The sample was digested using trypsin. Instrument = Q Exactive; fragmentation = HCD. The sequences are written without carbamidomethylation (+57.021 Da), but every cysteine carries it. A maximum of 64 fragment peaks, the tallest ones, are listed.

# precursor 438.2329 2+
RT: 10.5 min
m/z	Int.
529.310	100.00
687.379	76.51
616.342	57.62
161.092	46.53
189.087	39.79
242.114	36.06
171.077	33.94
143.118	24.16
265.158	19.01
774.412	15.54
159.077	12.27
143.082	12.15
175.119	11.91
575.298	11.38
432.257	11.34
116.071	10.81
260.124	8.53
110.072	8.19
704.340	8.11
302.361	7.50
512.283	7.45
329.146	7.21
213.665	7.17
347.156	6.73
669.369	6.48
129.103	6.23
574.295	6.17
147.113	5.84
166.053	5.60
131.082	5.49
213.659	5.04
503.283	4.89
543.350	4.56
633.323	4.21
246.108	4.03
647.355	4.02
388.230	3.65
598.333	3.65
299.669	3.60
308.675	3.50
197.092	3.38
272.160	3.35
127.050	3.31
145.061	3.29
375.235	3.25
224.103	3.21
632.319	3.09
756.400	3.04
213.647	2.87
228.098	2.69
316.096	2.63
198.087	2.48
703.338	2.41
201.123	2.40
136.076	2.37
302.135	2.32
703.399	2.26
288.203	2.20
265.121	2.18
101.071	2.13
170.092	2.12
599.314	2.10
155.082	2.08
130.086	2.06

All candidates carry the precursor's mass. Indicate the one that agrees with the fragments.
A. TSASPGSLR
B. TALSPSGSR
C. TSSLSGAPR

A fits best. Series b and y, matched ions: 13 for A, 2 for B and 4 for C.

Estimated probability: 99%
Peak identities:
mz,ion
127.050,GS-H2O internal
131.082,SA-CO internal
145.061,GS internal
155.082,PG internal
159.077,SA internal
161.092,a2
171.077,b2-H2O
175.119,y1
189.087,b2
201.123,SL internal
228.098,SAS-H2O internal
242.114,b3-H2O
246.108,SAS internal
260.124,b3
265.158,y5²⁺
288.203,y2
299.669,y6-H2O²⁺
308.675,y6²⁺
329.146,b4-H2O
347.156,b4
375.235,y3
432.257,y4
512.283,y5-NH3
529.310,y5
598.333,y6-H2O
599.314,y6-NH3
616.342,y6
669.369,y7-H2O
687.379,y7
756.400,y8-H2O
774.412,y8